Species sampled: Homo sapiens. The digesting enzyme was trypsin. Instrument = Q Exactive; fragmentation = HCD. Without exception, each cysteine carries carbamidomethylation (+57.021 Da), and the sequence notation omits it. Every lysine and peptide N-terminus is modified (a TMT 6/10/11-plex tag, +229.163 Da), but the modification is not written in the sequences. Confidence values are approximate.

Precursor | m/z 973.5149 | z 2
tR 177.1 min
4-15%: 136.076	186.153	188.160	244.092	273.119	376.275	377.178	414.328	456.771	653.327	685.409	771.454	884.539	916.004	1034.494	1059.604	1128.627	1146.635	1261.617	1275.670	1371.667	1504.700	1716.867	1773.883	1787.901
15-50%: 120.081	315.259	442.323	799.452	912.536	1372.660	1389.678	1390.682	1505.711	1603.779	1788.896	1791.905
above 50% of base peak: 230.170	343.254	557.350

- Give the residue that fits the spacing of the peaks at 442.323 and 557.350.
  The gap comes to 115.027. The residue that fits is aspartate (D), residue mass 115.027.

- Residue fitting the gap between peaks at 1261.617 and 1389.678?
  The spacing of 128.061 matches glutamine (Q), whose residue mass is 128.059.

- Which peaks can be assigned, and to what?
  intact tag = 230.170; b3 = 557.350; b1 = 343.254; b5 = 799.452; a1 = 315.259; y11 13C = 1390.682; y11 = 1389.678; b2 = 442.323; F immonium = 120.081; y13 = 1603.779; y11-NH3 = 1372.660; b6 = 912.536; y12 13C = 1505.711; y12 = 1504.700; Y immonium = 136.076; y8 = 1034.494; b4 = 685.409; b8-H2O = 1128.627; y10 = 1261.617; b8 = 1146.635; a2 = 414.328; b7 = 1059.604; y5 = 653.327; a5 = 771.454; y3 = 377.178; y11-H2O = 1371.667; y2-NH3 = 273.119; int. DQ = 244.092; a6 = 884.539

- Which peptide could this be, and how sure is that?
  LVDQNIFSFYLSRD
Est. probability: 0.99

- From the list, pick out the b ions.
  b1, b2, b3, b4, b5, b6, b7 and b8.